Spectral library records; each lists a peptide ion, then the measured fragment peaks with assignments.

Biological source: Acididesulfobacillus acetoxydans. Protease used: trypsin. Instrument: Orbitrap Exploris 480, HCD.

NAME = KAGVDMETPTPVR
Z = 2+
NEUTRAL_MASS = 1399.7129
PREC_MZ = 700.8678
mass,Abund,annotation
101.1078,13,a1
103.3887,3,
116.1705,4,
129.1030,100,
133.5146,3,
141.4082,3,
155.1193,6,
172.1456,3,a2
175.1199,21,y1
182.1298,6,b2-H2O
183.1142,6,b2-NH3
183.1500,4,
200.1403,17,b2
228.1359,3,internal AGV
240.1370,3,b3-NH3
257.1617,6,b3
272.1262,3,internal GVD
311.2092,5,
328.2367,14,a4
343.1654,2,internal AGVD
354.2145,10,y3-NH3
356.2307,17,b4
371.2415,14,y3
453.2463,5,b5-H2O
454.2353,5,b5-NH3
471.2581,29,b5
472.2698,4,
526.3045,3,
569.2380,3,
569.3436,43,y5
587.2704,4,
602.2988,6,b6
626.3608,5,
636.8111,3,
670.3906,50,y6
678.8531,12,
683.3437,6,
684.3296,3,
691.8618,20,precursor-H2O++
692.3568,40,precursor-NH3++
704.3007,2,
731.3414,14,b7
781.4271,3,y7-H2O
799.4376,39,y7
814.3857,2,b8-H2O
832.3888,13,b8
909.3939,2,
930.4767,71,y8
980.4597,3,
1001.4740,3,
1027.4839,3,y9-H2O
1028.4821,4,y9-NH3
1030.4869,11,b10
1045.2202,3,
1045.5046,95,y9
1143.5104,8,
1144.5573,16,
1157.5801,3,
1158.5659,2,
1201.5951,93,y11
1226.6145,7,b12
1228.6250,4,
1272.6310,93,y12
1282.6129,5,
$$$$
Match probability: 99%

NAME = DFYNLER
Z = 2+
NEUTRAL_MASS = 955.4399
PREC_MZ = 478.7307
mass,Abund,annotation
101.0714,17,
120.0812,15,imm. F
129.0664,27,
129.1031,4,
136.0763,70,imm. Y
141.0667,4,
175.0896,5,
175.1196,25,y1
186.0883,6,
187.1447,14,
190.0872,3,
193.0984,15,
199.1816,7,
215.1398,14,
217.0984,5,
221.0933,6,
227.1760,7,
228.1377,3,
235.1089,78,a2
246.1579,4,
247.1106,3,
263.1038,10,b2
265.1207,4,
278.1156,9,
283.1450,3,
290.1479,9,
304.1302,5,
304.1687,6,
321.1595,6,
322.1391,9,
322.6729,16,
328.2261,9,
360.1945,3,
361.1514,6,
379.1675,6,
379.2156,7,
380.1629,4,
417.2531,10,
419.1899,3,
435.7581,6,
464.2523,4,
474.2377,6,
492.3013,6,
514.2606,7,y4-NH3
531.2905,42,y4
542.8248,15,
547.2837,7,
548.3058,5,
565.3243,3,
587.3245,4,
604.8098,7,
605.3213,4,
627.3142,5,
644.3387,100,
652.8633,4,
677.3287,3,y5-NH3
681.3763,6,
694.3549,83,y5
729.4067,3,
757.4240,38,
844.4360,3,
851.4135,5,
870.5069,38,
983.5939,14,
$$$$
Match probability: 95%